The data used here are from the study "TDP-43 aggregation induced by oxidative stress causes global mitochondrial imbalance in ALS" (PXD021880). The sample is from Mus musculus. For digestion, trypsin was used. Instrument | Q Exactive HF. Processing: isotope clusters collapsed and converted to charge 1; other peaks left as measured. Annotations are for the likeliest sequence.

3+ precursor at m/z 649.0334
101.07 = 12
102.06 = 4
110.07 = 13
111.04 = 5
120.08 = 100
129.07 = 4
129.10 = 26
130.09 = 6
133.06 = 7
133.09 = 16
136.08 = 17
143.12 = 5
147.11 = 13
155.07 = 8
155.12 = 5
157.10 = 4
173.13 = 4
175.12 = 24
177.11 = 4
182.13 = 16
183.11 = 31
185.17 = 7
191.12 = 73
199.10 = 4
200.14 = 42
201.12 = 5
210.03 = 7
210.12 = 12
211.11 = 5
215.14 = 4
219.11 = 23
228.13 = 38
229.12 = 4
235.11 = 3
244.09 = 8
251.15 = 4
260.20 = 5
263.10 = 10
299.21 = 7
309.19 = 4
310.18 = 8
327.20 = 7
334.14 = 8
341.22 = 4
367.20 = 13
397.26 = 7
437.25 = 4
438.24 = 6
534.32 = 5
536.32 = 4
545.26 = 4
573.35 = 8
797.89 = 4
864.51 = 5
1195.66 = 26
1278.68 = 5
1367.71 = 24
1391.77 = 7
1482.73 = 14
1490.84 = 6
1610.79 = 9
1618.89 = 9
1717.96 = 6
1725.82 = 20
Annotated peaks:
147.11: y1
260.20: y2
397.26: y3
534.32: y4
864.51: y7
1278.68: y11
1391.77: y12
1490.84: y13
1618.89: y15
1717.96: y16
228.13: b2
327.20: b3
129.10: y1-18
130.09: y1-17
210.12: b2-18
211.11: b2-17
309.19: b3-18
310.18: b3-17
367.20: b4-17
437.25: b5-18
438.24: b5-17
536.32: b6-18
101.07: a1
200.14: a2
299.21: a3
341.22: GAVI internal
102.06: E immonium
110.07: H immonium
Hits:
1) QVVGAVIDEGLTTKHHLK | 99%
Elemental formula: C86H145N25O26
Calculated mass: 1944.0793 Da
Mass error: -0.5 ppm
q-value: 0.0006
Measured neutral mass: 1944.078 Da
Order taken from the database: Q1-V2, G4-A5, D8-L11, T12-K14